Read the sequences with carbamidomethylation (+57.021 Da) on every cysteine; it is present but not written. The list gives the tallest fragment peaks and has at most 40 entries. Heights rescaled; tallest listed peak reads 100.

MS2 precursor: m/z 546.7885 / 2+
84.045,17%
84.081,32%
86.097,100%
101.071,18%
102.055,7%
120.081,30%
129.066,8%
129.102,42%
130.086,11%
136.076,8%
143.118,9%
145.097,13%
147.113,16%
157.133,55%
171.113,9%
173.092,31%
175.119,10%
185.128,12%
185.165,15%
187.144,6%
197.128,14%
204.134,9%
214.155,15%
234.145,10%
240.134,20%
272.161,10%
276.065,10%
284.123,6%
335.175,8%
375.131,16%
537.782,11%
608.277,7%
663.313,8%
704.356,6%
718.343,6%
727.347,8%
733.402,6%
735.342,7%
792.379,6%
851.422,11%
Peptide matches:
  QLFEQNVSK - 99%
PTMs: none
Formula: C48H77N13O16
Explained intensity: 51%
Bond coverage: 4 of 8
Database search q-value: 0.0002
Source protein: E2 NEDD8-conjugating enzyme (TRIADDRAFT_32811, B3SBJ0)
Protein positions: 142-150
Residues the ladder does not order: Q1-L2, E4-V7
Peak annotations:
84.045,17% immonium E-H2O
84.081,32% immonium K-NH3
86.097,100% immonium L/I
101.071,18% a1+
102.055,7% immonium E
120.081,30% immonium F
129.066,8% unassigned
129.102,42% y1-H2O+
130.086,11% y1-NH3+
136.076,8% unassigned
143.118,9% unassigned
145.097,13% unassigned
147.113,16% y1+
157.133,55% unassigned
171.113,9% unassigned
173.092,31% unassigned
175.119,10% unassigned
185.128,12% unassigned
185.165,15% unassigned
187.144,6% unassigned
197.128,14% unassigned
204.134,9% unassigned
214.155,15% a2+
234.145,10% y2+
240.134,20% unassigned
272.161,10% unassigned
276.065,10% unassigned
284.123,6% unassigned
335.175,8% unassigned
375.131,16% unassigned
537.782,11% precursor-H2O++
608.277,7% unassigned
663.313,8% unassigned
704.356,6% y6+
718.343,6% unassigned
727.347,8% unassigned
733.402,6% unassigned
735.342,7% unassigned
792.379,6% unassigned
851.422,11% y7+

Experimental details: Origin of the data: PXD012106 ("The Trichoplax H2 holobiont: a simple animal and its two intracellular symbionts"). Derived from Trichoplax sp. H2. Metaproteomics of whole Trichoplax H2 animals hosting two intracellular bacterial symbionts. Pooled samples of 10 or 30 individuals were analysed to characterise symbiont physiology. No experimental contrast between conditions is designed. Experimental condition: material: whole animals. Enzymatic digestion was performed using trypsin. These are HCD spectra acquired on Q Exactive.